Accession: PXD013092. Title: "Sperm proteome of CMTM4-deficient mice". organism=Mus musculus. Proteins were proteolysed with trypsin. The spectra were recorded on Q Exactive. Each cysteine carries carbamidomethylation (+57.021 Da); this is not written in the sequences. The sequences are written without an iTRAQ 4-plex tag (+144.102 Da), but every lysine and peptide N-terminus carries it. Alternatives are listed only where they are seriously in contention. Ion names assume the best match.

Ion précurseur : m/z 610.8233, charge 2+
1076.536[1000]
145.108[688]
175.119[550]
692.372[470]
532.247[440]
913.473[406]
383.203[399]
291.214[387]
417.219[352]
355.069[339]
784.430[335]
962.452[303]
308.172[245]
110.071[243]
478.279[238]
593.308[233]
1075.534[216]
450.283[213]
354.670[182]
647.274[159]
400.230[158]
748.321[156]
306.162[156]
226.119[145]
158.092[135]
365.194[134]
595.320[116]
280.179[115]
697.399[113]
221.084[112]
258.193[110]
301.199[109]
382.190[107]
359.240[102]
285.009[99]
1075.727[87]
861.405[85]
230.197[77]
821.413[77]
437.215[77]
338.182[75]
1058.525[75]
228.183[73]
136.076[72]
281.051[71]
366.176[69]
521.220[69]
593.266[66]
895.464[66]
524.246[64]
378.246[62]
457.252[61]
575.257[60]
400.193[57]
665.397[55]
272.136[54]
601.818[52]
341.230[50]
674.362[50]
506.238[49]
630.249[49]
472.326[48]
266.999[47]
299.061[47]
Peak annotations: cleaved tag 145.108, y1 175.119, y8 913.473, y3-NH3 383.203, y7 784.430, b1 308.172, y3 400.230, y1-NH3 158.092, a1 280.179, y6 697.399, b6 821.413, b2 437.215, immonium Y 136.076, b4-H2O 593.266, y8-H2O 895.464, b3 524.246, p-H2O++ 601.818, b3-H2O 506.238
Putative IDs:
#1 YESSPLPQR: 0.99
Mods: only the fixed ones; Formula: C51[13C]3H85N14[15N]O17; Mass error: +0.1 ppm; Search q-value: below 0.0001; Species: Mus musculus; Neutral mass: 1219.632 Da